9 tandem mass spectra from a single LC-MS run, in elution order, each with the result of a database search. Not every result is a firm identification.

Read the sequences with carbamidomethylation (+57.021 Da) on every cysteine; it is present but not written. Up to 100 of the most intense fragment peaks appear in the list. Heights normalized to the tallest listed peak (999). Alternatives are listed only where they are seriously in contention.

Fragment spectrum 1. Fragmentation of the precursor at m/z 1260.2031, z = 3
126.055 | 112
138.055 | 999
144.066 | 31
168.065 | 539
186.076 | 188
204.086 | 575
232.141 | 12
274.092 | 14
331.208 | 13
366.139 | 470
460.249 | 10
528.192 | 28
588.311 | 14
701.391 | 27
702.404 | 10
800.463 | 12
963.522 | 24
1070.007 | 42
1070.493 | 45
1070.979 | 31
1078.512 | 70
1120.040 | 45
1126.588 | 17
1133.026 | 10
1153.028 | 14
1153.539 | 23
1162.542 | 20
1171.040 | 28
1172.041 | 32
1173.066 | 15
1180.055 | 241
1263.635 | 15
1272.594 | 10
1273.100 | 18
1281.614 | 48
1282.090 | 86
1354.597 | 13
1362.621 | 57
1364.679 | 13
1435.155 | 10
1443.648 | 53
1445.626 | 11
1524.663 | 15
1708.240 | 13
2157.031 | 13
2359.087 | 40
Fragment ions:
- 138.055: HexNAc fragment oxonium
- 144.066: HexNAc fragment oxonium
- 168.065: HexNAc-2H2O oxonium
- 186.076: HexNAc-H2O oxonium
- 204.086: HexNAc oxonium
- 232.141: y2
- 331.208: y3
- 366.139: HexHexNAc oxonium
- 460.249: y4
- 528.192: Hex2HexNAc oxonium
- 588.311: y5
- 701.391: y6
- 800.463: y7
- 963.522: y8
- 1078.512: Y0++
- 1126.588: y9
- 1180.055: Y1++
- 1263.635: y10
- 1362.621: Y3++
- 1364.679: y11
- 1443.648: Y4++
- 1524.663: Y5++
- 2359.087: Y1
Match: FNQN[Glycan:HexNAc4Hex5]SSNTHYYVLQEVGR (probable, 90%)
Chemical formula: C156H240N32O76; Precursor mass error: -0.6 ppm

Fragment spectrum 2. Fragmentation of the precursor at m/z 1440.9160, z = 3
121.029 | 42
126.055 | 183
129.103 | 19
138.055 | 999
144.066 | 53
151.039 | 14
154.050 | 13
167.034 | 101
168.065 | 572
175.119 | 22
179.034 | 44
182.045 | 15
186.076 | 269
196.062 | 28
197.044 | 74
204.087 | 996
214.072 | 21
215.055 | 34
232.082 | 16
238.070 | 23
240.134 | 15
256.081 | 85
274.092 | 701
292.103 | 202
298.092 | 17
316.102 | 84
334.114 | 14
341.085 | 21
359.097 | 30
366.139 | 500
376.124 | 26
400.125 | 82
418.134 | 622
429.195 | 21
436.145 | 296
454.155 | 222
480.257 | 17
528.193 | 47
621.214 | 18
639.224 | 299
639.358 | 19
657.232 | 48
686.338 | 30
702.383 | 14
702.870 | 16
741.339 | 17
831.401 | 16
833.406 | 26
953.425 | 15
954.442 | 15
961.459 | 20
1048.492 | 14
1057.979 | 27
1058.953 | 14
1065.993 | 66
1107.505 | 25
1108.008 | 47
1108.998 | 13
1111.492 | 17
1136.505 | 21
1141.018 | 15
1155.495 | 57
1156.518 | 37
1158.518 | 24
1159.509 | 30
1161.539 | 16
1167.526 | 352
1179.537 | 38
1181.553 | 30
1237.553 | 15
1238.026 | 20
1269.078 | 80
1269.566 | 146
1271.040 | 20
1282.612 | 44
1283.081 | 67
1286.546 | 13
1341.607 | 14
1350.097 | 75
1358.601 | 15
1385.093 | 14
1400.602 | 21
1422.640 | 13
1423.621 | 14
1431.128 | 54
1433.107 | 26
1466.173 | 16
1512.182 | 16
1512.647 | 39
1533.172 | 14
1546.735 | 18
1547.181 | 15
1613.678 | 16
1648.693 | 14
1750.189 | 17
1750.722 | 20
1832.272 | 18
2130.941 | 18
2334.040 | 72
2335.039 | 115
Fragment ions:
- 138.055: HexNAc fragment oxonium
- 144.066: HexNAc fragment oxonium
- 168.065: HexNAc-2H2O oxonium
- 175.119: y1
- 186.076: HexNAc-H2O oxonium
- 204.087: HexNAc oxonium
- 274.092: NeuAc-H2O oxonium
- 292.103: NeuAc oxonium
- 366.139: HexHexNAc oxonium
- 429.195: b4
- 480.257: y4
- 528.193: Hex2HexNAc oxonium
- 657.232: HexHexNAcNeuAc oxonium
- 686.338: b6
- 741.339: y6
- 833.406: b7
- 961.459: b8
- 1048.492: b9
- 1065.993: Y0++
- 1161.539: b10-H2O
- 1167.526: Y1++
- 1179.537: b10
- 1269.078: Y2++
- 1350.097: Y3++
- 1431.128: Y4++
- 2130.941: Y0
- 2334.040: Y1
- 2335.039: Y1 13C
Match: AVEEKEFQSMPNCTSAFR with an N-glycan of about 2190 Da, composition not settled (probable, 90%)

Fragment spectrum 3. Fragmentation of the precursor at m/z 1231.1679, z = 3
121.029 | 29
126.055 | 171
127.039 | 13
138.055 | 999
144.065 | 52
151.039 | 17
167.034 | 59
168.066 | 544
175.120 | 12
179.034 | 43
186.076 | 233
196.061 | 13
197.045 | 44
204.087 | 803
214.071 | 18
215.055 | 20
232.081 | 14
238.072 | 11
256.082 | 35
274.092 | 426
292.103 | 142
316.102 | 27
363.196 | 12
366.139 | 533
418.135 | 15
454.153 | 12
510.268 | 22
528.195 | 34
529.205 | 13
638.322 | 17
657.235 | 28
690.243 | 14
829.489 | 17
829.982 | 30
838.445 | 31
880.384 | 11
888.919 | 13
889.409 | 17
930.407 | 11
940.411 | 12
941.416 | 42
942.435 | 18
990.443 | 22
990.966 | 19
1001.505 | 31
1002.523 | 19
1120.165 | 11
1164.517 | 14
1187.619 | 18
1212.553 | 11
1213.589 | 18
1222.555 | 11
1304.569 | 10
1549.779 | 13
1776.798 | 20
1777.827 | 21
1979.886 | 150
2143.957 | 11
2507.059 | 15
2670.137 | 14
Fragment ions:
- 138.055: HexNAc fragment oxonium
- 144.065: HexNAc fragment oxonium
- 168.066: HexNAc-2H2O oxonium
- 175.120: y1
- 186.076: HexNAc-H2O oxonium
- 204.087: HexNAc oxonium
- 274.092: NeuAc-H2O oxonium
- 292.103: NeuAc oxonium
- 363.196: y3
- 366.139: HexHexNAc oxonium
- 510.268: y4
- 528.195: Hex2HexNAc oxonium
- 638.322: y5
- 657.235: HexHexNAcNeuAc oxonium
- 838.445: y7
- 888.919: Y0++
- 990.443: Y1++
- 1001.505: y8
- 1187.619: y10
- 1776.798: Y0
- 1979.886: Y1
- 2507.059: Y4
Match: SEN[Glycan:HexNAc4Hex5NeuAc1]GSDSVYSLQFTSR via the M+1 peak (probable, 90%)
Chemical formula: C147H232N26O83

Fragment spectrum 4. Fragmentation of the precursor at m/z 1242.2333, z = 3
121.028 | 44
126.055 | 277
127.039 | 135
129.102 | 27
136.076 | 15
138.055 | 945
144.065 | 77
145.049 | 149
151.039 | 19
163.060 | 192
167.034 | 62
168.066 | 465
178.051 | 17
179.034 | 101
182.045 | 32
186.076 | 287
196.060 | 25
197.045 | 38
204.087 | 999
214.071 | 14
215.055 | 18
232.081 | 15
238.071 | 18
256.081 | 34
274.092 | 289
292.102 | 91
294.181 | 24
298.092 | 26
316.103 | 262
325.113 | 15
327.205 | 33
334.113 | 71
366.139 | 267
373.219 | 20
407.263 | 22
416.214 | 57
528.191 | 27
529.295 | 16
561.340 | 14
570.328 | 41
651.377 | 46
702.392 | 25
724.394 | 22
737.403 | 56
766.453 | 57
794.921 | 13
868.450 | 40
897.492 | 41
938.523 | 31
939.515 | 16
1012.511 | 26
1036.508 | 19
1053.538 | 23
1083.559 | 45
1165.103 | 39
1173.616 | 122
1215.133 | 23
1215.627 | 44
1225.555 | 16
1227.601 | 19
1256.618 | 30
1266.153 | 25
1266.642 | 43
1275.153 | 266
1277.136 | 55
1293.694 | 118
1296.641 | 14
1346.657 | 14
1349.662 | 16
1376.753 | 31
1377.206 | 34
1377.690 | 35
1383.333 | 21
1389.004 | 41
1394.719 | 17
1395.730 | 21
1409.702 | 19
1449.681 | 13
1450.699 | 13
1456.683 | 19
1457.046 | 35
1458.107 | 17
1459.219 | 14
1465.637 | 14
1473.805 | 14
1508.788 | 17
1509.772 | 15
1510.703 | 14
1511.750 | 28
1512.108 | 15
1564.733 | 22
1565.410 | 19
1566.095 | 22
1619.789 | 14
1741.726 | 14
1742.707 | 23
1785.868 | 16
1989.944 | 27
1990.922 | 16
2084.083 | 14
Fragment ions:
- 129.102: y1-H2O
- 136.076: imm Y
- 138.055: HexNAc fragment oxonium
- 144.065: HexNAc fragment oxonium
- 168.066: HexNAc-2H2O oxonium
- 186.076: HexNAc-H2O oxonium
- 204.087: HexNAc oxonium
- 294.181: y2
- 366.139: HexHexNAc oxonium
- 407.263: y3
- 528.191: Hex2HexNAc oxonium
- 561.340: b5
- 570.328: y4
- 724.394: b6
- 766.453: y6
- 897.492: y7
- 1012.511: y8
- 1036.508: b9-NH3
- 1053.538: b9
- 1083.559: y9
- 1173.616: Y0++
- 1275.153: Y1++
- 1293.694: y11
- 1376.753: y12-H2O
- 1377.690: y12-NH3
- 1394.719: y12
- 1395.730: y12 13C
- 1508.788: y13
- 1619.789: Y5++
- 1785.868: y15
Match: VKAVYYNNTPIADMPVYLFK plus an N-glycan near 1378 Da; its composition is open (probable, 90%)

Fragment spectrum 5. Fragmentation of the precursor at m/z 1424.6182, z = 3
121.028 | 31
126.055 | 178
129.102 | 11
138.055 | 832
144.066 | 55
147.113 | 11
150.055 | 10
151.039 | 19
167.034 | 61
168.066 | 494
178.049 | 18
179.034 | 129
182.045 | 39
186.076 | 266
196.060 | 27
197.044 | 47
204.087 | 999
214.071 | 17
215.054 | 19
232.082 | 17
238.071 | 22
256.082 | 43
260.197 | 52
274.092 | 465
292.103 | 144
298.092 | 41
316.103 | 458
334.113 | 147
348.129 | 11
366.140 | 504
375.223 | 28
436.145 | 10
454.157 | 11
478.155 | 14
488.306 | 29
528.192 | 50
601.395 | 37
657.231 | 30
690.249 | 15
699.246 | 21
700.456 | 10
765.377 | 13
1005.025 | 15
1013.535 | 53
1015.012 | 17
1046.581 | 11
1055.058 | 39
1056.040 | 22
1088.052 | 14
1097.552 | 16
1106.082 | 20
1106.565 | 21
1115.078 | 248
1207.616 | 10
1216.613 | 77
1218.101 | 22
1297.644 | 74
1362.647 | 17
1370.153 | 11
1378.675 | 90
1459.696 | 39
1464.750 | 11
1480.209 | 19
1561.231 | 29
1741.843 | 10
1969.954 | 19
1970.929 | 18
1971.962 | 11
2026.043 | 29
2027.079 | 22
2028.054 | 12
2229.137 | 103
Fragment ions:
- 129.102: y1-H2O
- 138.055: HexNAc fragment oxonium
- 144.066: HexNAc fragment oxonium
- 147.113: y1
- 168.066: HexNAc-2H2O oxonium
- 186.076: HexNAc-H2O oxonium
- 204.087: HexNAc oxonium
- 260.197: y2
- 274.092: NeuAc-H2O oxonium
- 292.103: NeuAc oxonium
- 366.140: HexHexNAc oxonium
- 375.223: y3
- 488.306: y4
- 528.192: Hex2HexNAc oxonium
- 601.395: y5
- 657.231: HexHexNAcNeuAc oxonium
- 700.456: y6
- 765.377: b7
- 1013.535: Y0++
- 1046.581: y9
- 1115.078: Y1++
- 1216.613: Y2++
- 1297.644: Y3++
- 1378.675: Y4++
- 1459.696: Y5++
- 2026.043: Y0
- 2229.137: Y1
Match: SLYSGKEN[Glycan:HexNAc5Hex4NeuAc2]TTNMVILDIK (probable, 90%)
Chemical formula: C174H287N29O91S; Precursor mass error: -2.7 ppm

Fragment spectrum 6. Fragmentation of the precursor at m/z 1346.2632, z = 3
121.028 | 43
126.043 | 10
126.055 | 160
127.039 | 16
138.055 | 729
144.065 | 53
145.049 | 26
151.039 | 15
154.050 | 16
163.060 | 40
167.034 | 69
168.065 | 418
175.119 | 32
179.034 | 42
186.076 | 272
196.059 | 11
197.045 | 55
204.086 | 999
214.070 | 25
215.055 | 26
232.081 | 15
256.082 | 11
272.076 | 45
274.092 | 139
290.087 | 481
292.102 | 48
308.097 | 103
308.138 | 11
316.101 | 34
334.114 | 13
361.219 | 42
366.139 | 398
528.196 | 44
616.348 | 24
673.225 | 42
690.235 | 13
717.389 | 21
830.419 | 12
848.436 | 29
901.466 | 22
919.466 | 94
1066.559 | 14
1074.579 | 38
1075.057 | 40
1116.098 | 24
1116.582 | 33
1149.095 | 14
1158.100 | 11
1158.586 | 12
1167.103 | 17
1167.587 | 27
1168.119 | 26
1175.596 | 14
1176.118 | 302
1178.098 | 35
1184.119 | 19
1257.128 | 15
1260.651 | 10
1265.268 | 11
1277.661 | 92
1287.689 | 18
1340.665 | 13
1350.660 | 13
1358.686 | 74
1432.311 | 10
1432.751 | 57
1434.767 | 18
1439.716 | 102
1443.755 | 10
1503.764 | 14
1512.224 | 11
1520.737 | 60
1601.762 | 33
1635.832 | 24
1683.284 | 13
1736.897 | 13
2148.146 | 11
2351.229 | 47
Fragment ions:
- 138.055: HexNAc fragment oxonium
- 144.065: HexNAc fragment oxonium
- 168.065: HexNAc-2H2O oxonium
- 175.119: y1
- 186.076: HexNAc-H2O oxonium
- 204.086: HexNAc oxonium
- 290.087: NeuGc-H2O oxonium
- 308.097: NeuGc oxonium
- 361.219: y3
- 366.139: HexHexNAc oxonium
- 528.196: Hex2HexNAc oxonium
- 616.348: b5
- 717.389: b6
- 830.419: b7-H2O
- 848.436: b7
- 901.466: b8-H2O
- 919.466: b8
- 1074.579: Y0++
- 1176.118: Y1++
- 1277.661: Y2++
- 1287.689: b12
- 1358.686: Y3++
- 1439.716: Y4++
- 1443.755: b14
- 1520.737: Y5++
- 2148.146: Y0
- 2351.229: Y1
Match: KTLSWTMAPSALGVMNVSVR, glycosylated (about 1889 Da of glycan, composition uncertain) (probable, 90%)

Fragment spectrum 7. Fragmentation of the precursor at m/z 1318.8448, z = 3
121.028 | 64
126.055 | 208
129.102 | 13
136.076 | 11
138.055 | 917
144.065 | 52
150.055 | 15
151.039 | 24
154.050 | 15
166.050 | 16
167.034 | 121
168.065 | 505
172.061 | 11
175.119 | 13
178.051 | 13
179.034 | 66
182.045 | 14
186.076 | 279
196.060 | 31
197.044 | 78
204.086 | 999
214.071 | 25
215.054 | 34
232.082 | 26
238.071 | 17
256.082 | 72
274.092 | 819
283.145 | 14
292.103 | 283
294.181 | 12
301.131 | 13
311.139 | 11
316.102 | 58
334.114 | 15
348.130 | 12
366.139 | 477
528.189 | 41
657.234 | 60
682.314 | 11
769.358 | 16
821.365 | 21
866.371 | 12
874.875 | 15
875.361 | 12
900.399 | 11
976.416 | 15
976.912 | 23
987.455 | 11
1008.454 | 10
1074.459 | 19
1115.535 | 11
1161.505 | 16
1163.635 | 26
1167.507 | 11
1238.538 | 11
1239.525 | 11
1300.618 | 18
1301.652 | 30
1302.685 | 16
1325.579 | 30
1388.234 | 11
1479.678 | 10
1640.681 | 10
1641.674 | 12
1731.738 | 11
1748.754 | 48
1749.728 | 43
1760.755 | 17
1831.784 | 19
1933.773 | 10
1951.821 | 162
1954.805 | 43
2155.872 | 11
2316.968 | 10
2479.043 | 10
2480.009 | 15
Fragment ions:
- 129.102: y1-H2O
- 136.076: imm Y
- 138.055: HexNAc fragment oxonium
- 144.065: HexNAc fragment oxonium
- 168.065: HexNAc-2H2O oxonium
- 186.076: HexNAc-H2O oxonium
- 204.086: HexNAc oxonium
- 274.092: NeuAc-H2O oxonium
- 283.145: a2
- 292.103: NeuAc oxonium
- 294.181: y2
- 311.139: b2
- 366.139: HexHexNAc oxonium
- 528.189: Hex2HexNAc oxonium
- 657.234: HexHexNAcNeuAc oxonium
- 682.314: y5
- 769.358: y6
- 874.875: Y0++
- 900.399: y7
- 976.416: Y1++
- 976.912: Y1++ 13C
- 1074.459: y9
- 1161.505: y10
- 1748.754: Y0
- 1951.821: Y1
- 2316.968: Y3
Match: YFYN[Glycan:HexNAc4Hex5NeuAc2]SSSMSCEVFK via the M+1 peak (probable, 90%)
Chemical formula: C162H245N23O86S2

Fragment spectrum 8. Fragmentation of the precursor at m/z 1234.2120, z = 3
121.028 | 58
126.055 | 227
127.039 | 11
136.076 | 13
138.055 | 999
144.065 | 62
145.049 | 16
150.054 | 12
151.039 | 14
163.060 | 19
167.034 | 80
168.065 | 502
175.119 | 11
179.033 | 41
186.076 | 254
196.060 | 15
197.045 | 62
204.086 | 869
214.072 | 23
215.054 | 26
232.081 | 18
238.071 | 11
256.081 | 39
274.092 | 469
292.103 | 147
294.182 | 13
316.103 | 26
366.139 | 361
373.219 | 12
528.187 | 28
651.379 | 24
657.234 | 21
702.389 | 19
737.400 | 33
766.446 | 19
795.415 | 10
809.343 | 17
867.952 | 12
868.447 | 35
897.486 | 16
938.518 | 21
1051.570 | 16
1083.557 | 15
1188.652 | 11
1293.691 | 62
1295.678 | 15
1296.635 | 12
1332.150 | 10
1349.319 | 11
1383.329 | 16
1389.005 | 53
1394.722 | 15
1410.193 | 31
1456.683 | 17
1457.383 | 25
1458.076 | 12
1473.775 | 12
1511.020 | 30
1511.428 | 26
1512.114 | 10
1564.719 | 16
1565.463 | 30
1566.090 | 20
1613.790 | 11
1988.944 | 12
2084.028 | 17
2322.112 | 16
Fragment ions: nothing assigned
Match: unassigned

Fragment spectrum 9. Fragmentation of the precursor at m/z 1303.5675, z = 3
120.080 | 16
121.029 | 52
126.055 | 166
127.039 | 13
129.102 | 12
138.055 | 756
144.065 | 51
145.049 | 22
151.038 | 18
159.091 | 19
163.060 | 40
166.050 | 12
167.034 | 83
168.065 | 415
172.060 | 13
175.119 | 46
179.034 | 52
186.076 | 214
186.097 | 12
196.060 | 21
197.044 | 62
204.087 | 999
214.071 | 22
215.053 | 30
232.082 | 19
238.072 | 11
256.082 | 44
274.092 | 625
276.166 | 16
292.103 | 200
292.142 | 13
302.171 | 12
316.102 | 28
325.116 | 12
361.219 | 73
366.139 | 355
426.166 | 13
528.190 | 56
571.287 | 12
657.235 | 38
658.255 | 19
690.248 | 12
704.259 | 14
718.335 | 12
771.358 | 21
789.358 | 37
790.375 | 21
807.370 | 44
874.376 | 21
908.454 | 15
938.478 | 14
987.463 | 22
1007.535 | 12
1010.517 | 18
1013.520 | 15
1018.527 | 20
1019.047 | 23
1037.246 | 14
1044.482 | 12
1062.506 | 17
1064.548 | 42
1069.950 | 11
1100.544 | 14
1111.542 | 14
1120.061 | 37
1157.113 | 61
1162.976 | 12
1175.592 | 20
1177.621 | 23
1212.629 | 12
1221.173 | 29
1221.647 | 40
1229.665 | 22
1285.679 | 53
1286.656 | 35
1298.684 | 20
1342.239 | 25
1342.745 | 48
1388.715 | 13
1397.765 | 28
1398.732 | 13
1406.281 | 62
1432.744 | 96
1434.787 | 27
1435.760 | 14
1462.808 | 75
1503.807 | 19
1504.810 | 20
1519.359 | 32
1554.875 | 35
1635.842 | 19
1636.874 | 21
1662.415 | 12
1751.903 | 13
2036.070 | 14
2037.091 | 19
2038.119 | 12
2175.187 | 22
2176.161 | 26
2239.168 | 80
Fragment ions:
- 138.055: HexNAc fragment oxonium
- 144.065: HexNAc fragment oxonium
- 159.091: imm W
- 168.065: HexNAc-2H2O oxonium
- 175.119: y1
- 186.076: HexNAc-H2O oxonium
- 204.087: HexNAc oxonium
- 274.092: NeuAc-H2O oxonium
- 292.103: NeuAc oxonium
- 302.171: b3
- 361.219: y3
- 366.139: HexHexNAc oxonium
- 528.190: Hex2HexNAc oxonium
- 571.287: b5-H2O
- 657.235: HexHexNAcNeuAc oxonium
- 789.358: b7-H2O
- 807.370: b7
- 1018.527: Y0++
- 1044.482: b10-H2O
- 1120.061: Y1++
- 1212.629: y12-NH3
- 1229.665: y12
Match: TLSWTM[Oxidation]APSALGVMN[Glycan:HexNAc3Hex6NeuAc1]VSVR (probable, 90%)
Chemical formula: C159H262N28O80S2; Precursor mass error: +1.8 ppm

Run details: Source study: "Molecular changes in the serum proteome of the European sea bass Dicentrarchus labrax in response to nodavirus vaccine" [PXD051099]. Species of origin: Dicentrarchus labrax. Sample details: material: blood serum. The enzyme used for digestion was trypsin. Instrument used: Orbitrap Exploris 480.